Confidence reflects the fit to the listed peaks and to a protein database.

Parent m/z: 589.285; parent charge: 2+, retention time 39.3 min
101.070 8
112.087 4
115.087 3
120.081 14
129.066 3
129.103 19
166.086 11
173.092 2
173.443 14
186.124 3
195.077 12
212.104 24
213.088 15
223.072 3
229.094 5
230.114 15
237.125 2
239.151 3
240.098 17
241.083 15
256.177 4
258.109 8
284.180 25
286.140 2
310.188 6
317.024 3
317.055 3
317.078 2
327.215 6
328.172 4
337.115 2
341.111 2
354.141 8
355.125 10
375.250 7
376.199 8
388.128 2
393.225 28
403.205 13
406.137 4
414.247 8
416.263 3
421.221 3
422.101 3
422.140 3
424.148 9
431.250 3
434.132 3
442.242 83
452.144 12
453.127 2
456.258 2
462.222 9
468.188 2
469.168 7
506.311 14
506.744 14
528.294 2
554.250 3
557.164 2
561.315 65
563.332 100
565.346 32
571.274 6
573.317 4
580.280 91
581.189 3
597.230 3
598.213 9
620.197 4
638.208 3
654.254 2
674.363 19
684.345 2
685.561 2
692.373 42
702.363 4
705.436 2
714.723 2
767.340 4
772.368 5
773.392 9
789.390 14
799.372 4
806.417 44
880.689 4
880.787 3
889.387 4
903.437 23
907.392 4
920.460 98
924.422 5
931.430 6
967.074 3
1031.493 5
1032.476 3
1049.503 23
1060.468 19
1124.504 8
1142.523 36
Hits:
#1 QENNEGLRAF: 99%
Modifications: none | Monoisotopic mass: 1176.5523 Da | Explained intensity: 56% | Bond coverage: 9 of 9 | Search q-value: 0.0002 | Source protein: Kinesin-like protein KIF20B (KIF20B, Q96Q89) | Residues: 881-890 | Precursor neutral mass: 1176.555 Da
Fragment matches: 101.07 [a1], 112.09 [imm. R-NH3], 120.08 [imm. F], 166.09 [y1], 229.09 [internal NN], 230.11 [a2], 237.13 [y2], 240.10 [b2-H2O], 241.08 [b2-NH3], 258.11 [b2], 327.22 [internal GLR], 354.14 [b3-H2O], 355.13 [b3-NH3], 376.20 [y3-NH3], 393.23 [y3], 456.26 [internal EGLR], 462.22 [b8-H2O++], 468.19 [b4-H2O], 469.17 [b4-NH3], 506.31 [y4], 506.74 [b9++], 563.33 [y5], 580.28 [precursor-H2O++], 597.23 [b5-H2O], 598.21 [b5-NH3], 654.25 [b6-H2O], 674.36 [y6-H2O], 692.37 [y6], 767.34 [b7-H2O], 789.39 [y7-NH3], 806.42 [y7], 903.44 [y8-NH3], 920.46 [y8], 924.42 [b8-NH3], 1031.49 [y9-H2O], 1032.48 [y9-NH3], 1049.50 [y9]

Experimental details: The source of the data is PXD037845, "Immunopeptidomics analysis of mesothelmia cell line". The sample under study is from Homo sapiens. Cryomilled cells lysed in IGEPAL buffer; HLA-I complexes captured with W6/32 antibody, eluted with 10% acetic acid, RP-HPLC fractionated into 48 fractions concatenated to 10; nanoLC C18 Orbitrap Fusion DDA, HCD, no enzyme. A protease was not used on the sample before the peptides were measured. The instrument was Orbitrap Fusion.